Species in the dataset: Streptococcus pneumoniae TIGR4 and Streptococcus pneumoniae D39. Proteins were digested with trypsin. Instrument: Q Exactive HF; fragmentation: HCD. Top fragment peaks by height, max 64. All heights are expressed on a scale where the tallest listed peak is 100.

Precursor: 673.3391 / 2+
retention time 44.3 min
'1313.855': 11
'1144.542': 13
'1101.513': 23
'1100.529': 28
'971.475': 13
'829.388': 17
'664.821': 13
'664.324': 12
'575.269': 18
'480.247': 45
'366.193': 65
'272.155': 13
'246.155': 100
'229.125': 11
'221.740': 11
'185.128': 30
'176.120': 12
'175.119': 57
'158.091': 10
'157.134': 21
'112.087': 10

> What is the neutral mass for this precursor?
1344.664 Da; that is (m/z − 1.00728) times 2.

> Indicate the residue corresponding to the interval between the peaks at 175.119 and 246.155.
Taking the difference yields 71.036, in agreement with alanine (A), residue mass 71.037.

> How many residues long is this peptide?
12 residues in total.

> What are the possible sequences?
IASDIDRAEEAR
Estimated confidence: 99%
Runners-up: -

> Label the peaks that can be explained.
175.119 y(1) +R, 246.155 y(2) +A, 366.193 y(6)^2, 480.247 y(8)^2 +ID, 185.128 b(2) +IA, 971.475 b(9), 1100.529 b(10) +E, 158.091 y(1)-NH3, 157.134 a(2), 664.821 parent-NH3^2, 112.087 imm(R-NH3)